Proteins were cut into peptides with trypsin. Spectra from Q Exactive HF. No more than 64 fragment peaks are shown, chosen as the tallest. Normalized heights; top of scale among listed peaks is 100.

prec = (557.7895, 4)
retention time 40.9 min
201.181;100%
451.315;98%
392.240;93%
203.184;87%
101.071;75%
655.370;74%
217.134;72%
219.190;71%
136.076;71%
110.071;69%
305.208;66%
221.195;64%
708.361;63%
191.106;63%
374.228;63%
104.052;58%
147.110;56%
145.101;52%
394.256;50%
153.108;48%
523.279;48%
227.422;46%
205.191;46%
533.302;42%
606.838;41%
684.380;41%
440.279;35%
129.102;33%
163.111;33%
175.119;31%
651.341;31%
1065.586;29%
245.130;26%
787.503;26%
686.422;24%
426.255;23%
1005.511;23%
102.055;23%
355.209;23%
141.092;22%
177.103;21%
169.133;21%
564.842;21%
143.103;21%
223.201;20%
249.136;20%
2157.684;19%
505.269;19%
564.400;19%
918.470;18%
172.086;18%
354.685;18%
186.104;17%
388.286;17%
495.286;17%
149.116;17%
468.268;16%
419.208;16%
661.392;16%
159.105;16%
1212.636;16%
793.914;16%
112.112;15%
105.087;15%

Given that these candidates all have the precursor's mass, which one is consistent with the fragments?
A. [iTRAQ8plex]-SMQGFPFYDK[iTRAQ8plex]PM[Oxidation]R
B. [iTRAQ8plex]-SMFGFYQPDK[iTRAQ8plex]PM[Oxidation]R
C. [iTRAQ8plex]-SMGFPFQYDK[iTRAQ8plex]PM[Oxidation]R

A
b and y ions matched: 7 for A, 5 for B and 5 for C.

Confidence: 0.99
Explained peaks: 101.071 [imm(Q)]; 104.052 [imm(M)]; 136.076 [imm(Y)]; 175.119 [y1]; 355.209 [y3-CH4SO]; 392.240 [b1]; 394.256 [y4-CH4SO^2]; 419.208 [y3]; 426.255 [y4^2]; 495.286 [a2]; 505.269 [b2-H2O]; 523.279 [b2]; 651.341 [b3]; 708.361 [b4]; 787.503 [y4-CH4SO]